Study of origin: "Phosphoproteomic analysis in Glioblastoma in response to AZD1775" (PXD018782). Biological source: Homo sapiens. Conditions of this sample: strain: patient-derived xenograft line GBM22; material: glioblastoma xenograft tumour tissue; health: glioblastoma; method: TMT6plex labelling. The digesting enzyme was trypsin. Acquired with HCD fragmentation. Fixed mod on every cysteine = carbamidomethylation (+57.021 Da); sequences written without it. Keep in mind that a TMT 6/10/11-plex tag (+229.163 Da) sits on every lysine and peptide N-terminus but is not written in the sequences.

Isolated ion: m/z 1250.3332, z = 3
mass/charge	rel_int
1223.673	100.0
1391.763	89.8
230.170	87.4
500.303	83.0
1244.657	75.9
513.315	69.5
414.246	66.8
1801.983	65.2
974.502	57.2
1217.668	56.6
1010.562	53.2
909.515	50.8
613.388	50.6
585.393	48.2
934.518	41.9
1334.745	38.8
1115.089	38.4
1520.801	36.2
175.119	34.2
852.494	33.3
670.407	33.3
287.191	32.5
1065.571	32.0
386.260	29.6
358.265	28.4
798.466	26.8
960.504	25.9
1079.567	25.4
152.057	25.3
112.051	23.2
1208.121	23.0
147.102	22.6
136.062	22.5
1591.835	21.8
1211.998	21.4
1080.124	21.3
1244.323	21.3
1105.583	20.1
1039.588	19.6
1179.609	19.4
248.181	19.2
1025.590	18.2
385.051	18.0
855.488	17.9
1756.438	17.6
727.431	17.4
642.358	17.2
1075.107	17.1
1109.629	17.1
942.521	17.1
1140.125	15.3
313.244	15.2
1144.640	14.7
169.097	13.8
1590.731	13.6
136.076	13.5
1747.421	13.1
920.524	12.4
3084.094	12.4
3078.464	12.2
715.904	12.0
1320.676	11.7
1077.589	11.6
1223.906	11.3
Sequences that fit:
- GVNIGGAGSYIY(+79.97)EKPLAEGPQVTGPIEVPAAR | 0.80
- GVNIGGAGSY(+79.97)IYEKPLAEGPQVTGPIEVPAAR | 0.20
Too few site-determining ions to place the modification firmly.
From protein: Cysteine-rich protein 2 (CRIP2, P52943); Taxon: Homo sapiens
Labelled peaks, taking the likeliest candidate: Y immonium 136.076, int. PA 169.097, y(1) 175.119, tag ion 230.170, b(1) 287.191, a(2) 358.265, b(2) 386.260, y(4) 414.246, b(3) 500.303, y(5) 513.315, a(4) 585.393, b(4) 613.388, y(6) 642.358, b(5) 670.407, b(6) 727.431, b(7) 798.466, y(8) 852.494, b(8) 855.488, y(9) 909.515, b(9) 942.521, b(14)^2+ 974.502, y(10) 1010.562, a(10) 1077.589, b(16)^2+ 1079.567, y(19)^2+ 1080.124, b(10) 1105.583, y(11) 1109.629, b(17)^2+ 1115.089, y(20)^2+ 1144.640, b(18)^2+ 1179.609, b(19)^2+ 1208.121, precursor-98^3+ 1217.668, precursor-18^3+ 1244.323, precursor-17^3+ 1244.657, b(21)^2+ 1320.676, y(13) 1334.745, y(14) 1391.763, y(15) 1520.801, b(13) 1590.731, y(16) 1591.835, y(18) 1801.983